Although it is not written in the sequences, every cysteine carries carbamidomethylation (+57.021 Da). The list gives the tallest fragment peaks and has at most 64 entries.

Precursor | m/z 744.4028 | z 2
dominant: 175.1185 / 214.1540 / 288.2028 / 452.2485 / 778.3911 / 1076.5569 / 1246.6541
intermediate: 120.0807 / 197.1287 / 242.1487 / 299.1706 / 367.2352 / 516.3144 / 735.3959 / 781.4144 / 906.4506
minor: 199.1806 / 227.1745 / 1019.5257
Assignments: 175.1185 y1 +R | 288.2028 y2 +I | 778.3911 y6 | 906.4506 y7 +Q | 1019.5257 y8 +L | 1076.5569 y9 +G | 1246.6541 y11 +GL | 242.1487 b2 +QL | 299.1706 b3 +G | 452.2485 b5-NH3 | 214.1540 a2 | 735.3959 prec-H2O++ | 120.0807 imm. F
Proposed peptide: QLGLGLQPMFDIR [99%]
Elemental formula: C67H110N18O18S
Calculated mass: 1486.7966 Da
Precursor mass error: -3.7 ppm
Bonds covered: 8 of 12
Source protein: Transcriptional regulator, AraC family (PP_1313, Q88N99)
Location: 17-29
Measured neutral mass: 1486.791 Da

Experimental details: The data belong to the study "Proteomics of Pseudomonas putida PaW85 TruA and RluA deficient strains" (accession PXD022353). The sample comes from Pseudomonas putida KT2440. The sample: strain: PaW85 (KT2440 isogenic); material: whole cells; genotype: truA deletion; medium: M9 glucose + casamino acids; time: mid-log phase. The digestion used trypsin. Instrument: LTQ Orbitrap XL.